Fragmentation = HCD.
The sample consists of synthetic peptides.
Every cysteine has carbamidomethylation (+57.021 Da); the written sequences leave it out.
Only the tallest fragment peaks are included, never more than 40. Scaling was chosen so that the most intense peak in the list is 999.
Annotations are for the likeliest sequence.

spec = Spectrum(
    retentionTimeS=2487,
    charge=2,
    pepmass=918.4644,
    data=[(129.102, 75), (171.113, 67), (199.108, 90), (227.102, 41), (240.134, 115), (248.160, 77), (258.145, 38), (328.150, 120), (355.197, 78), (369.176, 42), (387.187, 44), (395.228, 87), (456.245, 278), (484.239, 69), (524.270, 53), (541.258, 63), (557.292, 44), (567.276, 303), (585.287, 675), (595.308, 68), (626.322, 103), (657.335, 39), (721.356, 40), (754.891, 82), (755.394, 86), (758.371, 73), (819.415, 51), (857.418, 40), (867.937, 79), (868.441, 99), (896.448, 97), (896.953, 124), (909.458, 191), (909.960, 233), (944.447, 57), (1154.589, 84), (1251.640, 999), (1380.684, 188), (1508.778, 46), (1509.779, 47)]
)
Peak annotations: 248.160: y2 +TK; 395.228: y3 +F; 524.270: y4 +E; 595.308: y5 +A; 758.371: y6 +Y; 944.447: y7 +W; 1154.589: y9 +PL; 1251.640: y10 +P; 626.322: y10²⁺; 1380.684: y11 +E; 1508.778: y12 +K; 754.891: y12²⁺; 819.415: y13²⁺ +E; 867.937: y14²⁺ +P; 199.108: b2 +TP; 328.150: b3 +E; 456.245: b4 +K; 585.287: b5 +E; 721.356: b12²⁺; 129.102: y1-H2O; 567.276: b5-H2O; 171.113: a2; 557.292: a5; 909.458: precursor-H2O²⁺; 227.102: int(PE); 240.134: int(EK-H2O); 258.145: int(EK); 355.197: int(PEK); 369.176: int(EKE-H2O); 387.187: int(EKE); 484.239: int(PEKE); 657.335: int(PPLWY); 755.394: y12²⁺ M+1; 868.441: y14²⁺ M+1; 909.960: precursor-H2O²⁺ M+1; 1509.779: y12 M+1
Possible identities: {"TPEKEPPLWYAEFTK": "99%"}
Modifications: none
Calculated monoisotopic mass: 1834.9142 Da
Neutral mass: 1834.914 Da
Residues the ladder does not order: P7-L8, T14-K15